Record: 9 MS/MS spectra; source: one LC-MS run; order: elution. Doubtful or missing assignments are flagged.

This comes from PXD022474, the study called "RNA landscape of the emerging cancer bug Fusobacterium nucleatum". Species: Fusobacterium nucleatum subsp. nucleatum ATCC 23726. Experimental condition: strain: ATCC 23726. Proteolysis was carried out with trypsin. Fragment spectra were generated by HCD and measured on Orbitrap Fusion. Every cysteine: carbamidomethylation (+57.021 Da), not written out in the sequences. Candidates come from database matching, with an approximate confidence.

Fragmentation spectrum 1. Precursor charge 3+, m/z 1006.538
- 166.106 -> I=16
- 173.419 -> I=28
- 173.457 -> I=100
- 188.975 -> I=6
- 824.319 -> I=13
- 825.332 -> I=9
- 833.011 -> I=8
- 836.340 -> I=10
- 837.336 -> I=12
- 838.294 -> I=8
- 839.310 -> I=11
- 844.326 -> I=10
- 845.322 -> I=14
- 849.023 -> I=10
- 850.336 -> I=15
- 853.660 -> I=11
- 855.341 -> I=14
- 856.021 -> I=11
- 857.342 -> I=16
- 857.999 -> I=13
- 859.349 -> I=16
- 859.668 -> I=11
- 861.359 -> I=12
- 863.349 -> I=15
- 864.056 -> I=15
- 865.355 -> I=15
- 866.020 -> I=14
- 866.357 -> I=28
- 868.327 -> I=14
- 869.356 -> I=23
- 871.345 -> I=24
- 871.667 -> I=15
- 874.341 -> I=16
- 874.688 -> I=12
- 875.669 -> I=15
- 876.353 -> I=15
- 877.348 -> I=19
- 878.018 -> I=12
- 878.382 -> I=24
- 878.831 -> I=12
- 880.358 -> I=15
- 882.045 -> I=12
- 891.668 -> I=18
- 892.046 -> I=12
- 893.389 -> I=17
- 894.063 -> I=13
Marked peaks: no assignments
Interpretation: unknown

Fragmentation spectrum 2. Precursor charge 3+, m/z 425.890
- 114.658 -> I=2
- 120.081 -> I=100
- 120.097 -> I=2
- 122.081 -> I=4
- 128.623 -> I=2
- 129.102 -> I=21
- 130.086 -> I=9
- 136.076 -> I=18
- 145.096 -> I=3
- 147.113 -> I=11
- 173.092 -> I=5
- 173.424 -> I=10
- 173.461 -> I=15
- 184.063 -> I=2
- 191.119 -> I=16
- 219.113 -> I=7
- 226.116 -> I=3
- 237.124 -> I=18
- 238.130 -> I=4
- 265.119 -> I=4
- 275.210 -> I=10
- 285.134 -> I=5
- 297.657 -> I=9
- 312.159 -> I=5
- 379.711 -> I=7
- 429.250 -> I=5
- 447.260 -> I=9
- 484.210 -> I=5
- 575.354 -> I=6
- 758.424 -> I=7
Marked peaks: no assignments
Interpretation: unknown

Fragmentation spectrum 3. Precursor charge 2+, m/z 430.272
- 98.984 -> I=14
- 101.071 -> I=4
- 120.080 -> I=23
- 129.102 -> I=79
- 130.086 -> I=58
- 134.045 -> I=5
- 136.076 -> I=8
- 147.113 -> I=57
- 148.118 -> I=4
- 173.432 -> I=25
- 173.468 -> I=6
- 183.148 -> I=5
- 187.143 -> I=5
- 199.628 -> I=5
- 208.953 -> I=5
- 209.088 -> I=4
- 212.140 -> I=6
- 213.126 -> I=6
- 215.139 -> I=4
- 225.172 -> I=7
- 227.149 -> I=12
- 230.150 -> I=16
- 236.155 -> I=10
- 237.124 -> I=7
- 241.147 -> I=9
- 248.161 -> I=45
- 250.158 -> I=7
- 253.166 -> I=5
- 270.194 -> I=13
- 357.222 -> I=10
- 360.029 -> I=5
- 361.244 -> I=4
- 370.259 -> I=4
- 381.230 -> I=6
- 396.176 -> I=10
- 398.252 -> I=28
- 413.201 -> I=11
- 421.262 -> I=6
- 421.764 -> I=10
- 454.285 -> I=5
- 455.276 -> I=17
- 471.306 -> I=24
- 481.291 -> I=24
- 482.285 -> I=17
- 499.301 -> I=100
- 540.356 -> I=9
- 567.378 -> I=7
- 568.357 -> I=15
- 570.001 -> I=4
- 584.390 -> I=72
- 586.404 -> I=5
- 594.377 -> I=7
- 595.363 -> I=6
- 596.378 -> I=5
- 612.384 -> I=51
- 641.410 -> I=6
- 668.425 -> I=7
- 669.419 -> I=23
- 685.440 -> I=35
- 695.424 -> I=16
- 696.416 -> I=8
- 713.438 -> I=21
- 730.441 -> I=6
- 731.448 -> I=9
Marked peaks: no assignments
Interpretation: none found

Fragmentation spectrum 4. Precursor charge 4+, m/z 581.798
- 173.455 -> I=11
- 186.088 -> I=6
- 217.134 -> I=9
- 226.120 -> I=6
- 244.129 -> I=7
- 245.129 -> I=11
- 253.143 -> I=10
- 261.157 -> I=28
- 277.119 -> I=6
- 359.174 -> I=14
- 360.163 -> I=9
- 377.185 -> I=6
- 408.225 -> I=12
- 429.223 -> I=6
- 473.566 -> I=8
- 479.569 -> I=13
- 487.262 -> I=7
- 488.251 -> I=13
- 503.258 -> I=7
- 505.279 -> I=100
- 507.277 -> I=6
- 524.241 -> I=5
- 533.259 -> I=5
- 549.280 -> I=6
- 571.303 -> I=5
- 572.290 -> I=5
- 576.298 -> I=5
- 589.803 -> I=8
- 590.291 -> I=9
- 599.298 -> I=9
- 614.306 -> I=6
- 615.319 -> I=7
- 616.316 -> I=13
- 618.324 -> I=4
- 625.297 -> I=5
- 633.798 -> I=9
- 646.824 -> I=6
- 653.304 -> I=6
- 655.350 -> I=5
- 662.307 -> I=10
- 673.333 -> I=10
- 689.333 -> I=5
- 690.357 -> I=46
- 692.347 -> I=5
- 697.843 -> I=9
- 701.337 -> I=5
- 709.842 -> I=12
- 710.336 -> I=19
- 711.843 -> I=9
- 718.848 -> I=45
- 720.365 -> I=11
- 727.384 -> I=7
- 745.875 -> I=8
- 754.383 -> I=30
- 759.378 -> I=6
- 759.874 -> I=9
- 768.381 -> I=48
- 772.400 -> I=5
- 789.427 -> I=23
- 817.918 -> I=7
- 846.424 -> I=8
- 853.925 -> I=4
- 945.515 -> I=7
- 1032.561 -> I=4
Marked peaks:
mz,ion
261.157,y2 +NK
408.225,y3 +F
505.279,y4 +P
253.143,y4 2+
690.357,y6 +GQ
789.427,y7 +V
945.515,y9 +GV
1032.561,y10 +S
533.259,y15 3+
599.298,b5
727.384,b6 +K
589.803,b10 2+
646.824,b11 2+ +N
718.848,b13 2+ +SG
479.569,b13 3+
768.381,b14 2+ +V
817.918,b15 2+ +V
846.424,b16 2+ +G
244.129,y2-NH3
488.251,y4-NH3
616.316,y5-NH3
673.333,y6-NH3
772.400,y7-NH3
697.843,y14-NH3 2+
709.842,b13-H2O 2+
710.336,b13-NH3 2+
759.378,b14-H2O 2+
759.874,b14-NH3 2+
571.303,a5
186.088,GQ internal
217.134,PF-CO internal
226.120,QP internal
245.129,PF internal
359.174,PFN internal
Interpretation: LGYQHKWAGHNSGVVGQPFNK
P(correct): 99%
Theoretical neutral mass: 2323.1610 Da
Bonds covered: 12 of 20
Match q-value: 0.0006

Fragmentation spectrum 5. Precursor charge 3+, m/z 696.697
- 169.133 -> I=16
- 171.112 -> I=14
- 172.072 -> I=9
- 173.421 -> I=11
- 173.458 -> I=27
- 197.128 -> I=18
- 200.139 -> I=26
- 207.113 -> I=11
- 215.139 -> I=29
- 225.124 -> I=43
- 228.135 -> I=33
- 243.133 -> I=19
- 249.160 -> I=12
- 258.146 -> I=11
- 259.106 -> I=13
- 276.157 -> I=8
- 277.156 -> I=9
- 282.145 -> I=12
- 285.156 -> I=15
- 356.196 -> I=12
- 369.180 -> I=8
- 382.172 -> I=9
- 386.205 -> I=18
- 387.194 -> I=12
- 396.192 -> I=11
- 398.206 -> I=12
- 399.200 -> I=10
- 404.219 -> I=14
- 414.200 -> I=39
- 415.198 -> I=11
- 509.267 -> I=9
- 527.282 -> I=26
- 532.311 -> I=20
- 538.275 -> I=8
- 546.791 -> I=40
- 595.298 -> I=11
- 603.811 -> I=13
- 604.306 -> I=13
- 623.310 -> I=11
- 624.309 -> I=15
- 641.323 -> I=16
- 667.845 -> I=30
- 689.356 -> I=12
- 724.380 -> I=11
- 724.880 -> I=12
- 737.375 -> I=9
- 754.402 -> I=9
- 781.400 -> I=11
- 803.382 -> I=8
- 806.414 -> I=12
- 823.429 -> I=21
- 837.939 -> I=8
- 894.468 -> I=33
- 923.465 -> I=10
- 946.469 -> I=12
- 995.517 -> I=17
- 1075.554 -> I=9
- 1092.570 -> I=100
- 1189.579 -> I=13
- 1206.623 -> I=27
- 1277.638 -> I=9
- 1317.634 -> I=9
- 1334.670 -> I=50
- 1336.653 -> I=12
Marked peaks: no assignments
Interpretation: unidentified

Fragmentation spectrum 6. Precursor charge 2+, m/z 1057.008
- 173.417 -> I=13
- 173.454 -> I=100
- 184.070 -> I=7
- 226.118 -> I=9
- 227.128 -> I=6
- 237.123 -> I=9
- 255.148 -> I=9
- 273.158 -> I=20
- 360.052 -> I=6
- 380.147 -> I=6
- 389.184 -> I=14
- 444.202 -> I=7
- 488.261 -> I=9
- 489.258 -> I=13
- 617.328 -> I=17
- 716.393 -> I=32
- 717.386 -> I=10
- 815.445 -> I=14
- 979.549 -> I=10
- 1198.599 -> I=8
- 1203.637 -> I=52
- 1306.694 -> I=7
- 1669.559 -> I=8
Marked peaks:
mz,ion
489.258,y4
617.328,y5 +Q
716.393,y6 +V
1203.637,y10
184.070,b3-H2O
380.147,TYD internal
389.184,PQY internal
Interpretation: GSGVTYDETPQYVVQNEVK
P(correct): 60%

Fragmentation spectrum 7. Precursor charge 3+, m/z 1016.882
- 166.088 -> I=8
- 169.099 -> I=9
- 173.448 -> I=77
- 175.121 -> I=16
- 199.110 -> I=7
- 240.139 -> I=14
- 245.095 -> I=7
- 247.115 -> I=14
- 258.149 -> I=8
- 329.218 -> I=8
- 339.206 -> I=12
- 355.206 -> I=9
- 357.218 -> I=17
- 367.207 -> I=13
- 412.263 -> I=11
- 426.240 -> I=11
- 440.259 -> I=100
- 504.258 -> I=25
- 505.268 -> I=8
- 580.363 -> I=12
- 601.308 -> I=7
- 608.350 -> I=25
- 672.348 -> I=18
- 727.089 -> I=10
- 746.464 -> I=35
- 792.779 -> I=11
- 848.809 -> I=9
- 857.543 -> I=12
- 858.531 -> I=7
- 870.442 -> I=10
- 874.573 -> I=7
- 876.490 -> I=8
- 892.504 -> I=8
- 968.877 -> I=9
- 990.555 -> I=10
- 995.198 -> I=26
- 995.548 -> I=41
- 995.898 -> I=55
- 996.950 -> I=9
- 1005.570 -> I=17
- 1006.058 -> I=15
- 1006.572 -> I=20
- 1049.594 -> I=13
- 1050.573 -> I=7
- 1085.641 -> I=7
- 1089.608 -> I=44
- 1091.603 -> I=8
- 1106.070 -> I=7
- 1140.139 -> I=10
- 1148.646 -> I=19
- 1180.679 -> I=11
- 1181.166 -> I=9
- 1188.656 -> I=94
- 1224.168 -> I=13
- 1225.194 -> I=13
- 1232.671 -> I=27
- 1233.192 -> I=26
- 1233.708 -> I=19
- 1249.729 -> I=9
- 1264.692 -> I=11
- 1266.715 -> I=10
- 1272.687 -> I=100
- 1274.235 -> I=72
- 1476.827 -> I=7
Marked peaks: no assignments
Interpretation: not identified

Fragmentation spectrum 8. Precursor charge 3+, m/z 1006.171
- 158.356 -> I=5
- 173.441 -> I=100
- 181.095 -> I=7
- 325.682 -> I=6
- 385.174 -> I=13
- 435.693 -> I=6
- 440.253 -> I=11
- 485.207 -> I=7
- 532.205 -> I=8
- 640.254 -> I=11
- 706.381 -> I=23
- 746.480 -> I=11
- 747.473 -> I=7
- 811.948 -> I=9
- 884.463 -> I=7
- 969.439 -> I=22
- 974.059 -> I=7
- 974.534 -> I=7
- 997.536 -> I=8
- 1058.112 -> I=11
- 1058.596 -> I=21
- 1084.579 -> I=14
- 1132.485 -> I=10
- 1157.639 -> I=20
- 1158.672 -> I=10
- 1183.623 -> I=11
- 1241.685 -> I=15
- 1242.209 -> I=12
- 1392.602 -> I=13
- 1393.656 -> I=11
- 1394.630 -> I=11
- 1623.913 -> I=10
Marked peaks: no assignments
Interpretation: unassigned

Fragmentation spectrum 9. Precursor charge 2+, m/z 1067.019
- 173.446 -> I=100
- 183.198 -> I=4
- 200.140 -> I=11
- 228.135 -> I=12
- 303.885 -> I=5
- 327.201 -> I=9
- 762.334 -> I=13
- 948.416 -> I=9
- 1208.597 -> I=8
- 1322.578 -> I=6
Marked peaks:
mz,ion
762.334,y8
948.416,y9 +W
228.135,b2 +NL
327.201,b3 +V
200.140,a2
Interpretation: NLVQNEGGLFIWSAGNDGNK
P(correct): 60%